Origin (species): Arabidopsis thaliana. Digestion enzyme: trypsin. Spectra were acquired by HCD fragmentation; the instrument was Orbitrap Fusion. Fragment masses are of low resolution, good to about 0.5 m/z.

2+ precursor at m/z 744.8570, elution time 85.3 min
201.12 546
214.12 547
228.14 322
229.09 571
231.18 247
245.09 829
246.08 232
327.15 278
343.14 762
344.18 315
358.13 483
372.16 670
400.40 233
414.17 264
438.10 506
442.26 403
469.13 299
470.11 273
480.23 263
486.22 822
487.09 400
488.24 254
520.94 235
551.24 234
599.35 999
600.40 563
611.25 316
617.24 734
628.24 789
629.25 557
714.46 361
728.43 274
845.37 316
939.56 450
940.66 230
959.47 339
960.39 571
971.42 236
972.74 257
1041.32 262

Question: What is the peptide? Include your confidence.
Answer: QIDEMPMNVADLI
Est. probability: 99%

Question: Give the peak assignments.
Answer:
* 214.12 = a2
* 245.09 = y2
* 469.13 = b4-NH3
* 486.22 = b4
* 599.35 = b5-H2O
* 617.24 = b5
* 714.46 = b6
* 845.37 = b7
* 959.47 = b8

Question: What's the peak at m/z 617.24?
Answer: That peak, m/z 617.24, is b5: the first 5 residues (QIDEM), charge 1+.

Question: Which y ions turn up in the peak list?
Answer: y2.

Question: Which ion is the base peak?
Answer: The peak at m/z 599.35 is the ion b5-H2O, which here means the first 5 residues (QIDEM), charge 1+ after loss of water.

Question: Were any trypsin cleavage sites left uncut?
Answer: Missed sites: 0.